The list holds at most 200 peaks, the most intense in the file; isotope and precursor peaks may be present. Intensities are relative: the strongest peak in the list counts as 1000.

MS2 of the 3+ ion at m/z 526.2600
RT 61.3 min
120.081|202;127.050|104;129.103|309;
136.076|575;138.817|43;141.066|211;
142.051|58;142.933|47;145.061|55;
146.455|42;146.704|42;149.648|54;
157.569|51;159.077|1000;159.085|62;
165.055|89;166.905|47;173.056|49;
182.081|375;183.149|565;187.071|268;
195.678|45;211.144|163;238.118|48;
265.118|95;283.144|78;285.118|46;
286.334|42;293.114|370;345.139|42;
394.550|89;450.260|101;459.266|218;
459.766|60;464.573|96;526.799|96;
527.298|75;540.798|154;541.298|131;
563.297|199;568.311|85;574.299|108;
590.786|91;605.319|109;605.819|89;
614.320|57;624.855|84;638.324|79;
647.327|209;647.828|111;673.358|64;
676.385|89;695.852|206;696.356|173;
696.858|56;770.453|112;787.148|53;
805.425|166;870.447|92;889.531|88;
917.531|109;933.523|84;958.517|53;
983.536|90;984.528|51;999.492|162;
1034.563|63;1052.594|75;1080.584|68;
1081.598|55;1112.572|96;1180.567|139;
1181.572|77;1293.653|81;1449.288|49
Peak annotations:
159.077: a2
136.076: Imm-Y
183.149: internal PL-CO
182.081: y1
293.114: y2-H2O
187.071: b2
647.327: y10^2
695.852: y11^2
120.081: Imm-F
696.356: y11^2 M+1
211.144: internal PL
1180.567: y9
647.828: y10^2 M+1
590.786: y9^2
1293.653: y10
638.324: y10-H2O^2
1181.572: y9 M+1
696.858: y11^2 M+2
Candidate: DAPLSTRSKFYEY [high]
Theoretical neutral mass: 1575.7569 Da
Share of listed intensity explained: 49%
Backbone bonds with an ion: 4 of 12
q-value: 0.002
Protein match: LIM domain-containing protein (LOC113496330, A0A7E5VSH9)
Residues: 296-308

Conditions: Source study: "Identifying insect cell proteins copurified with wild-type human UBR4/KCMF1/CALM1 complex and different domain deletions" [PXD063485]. In terms of species, the sample is from Trichoplusia ni. Sample conditions: strain: High Five cells; material: purified recombinant human UBR4/KCMF1/CALM1 complex with copurified insect proteins; extract: HisTrap affinity and size-exclusion purification. The proteins underwent Asp-N digestion. The instrument in this experiment was Orbitrap Exploris 480; ions were fragmented by HCD.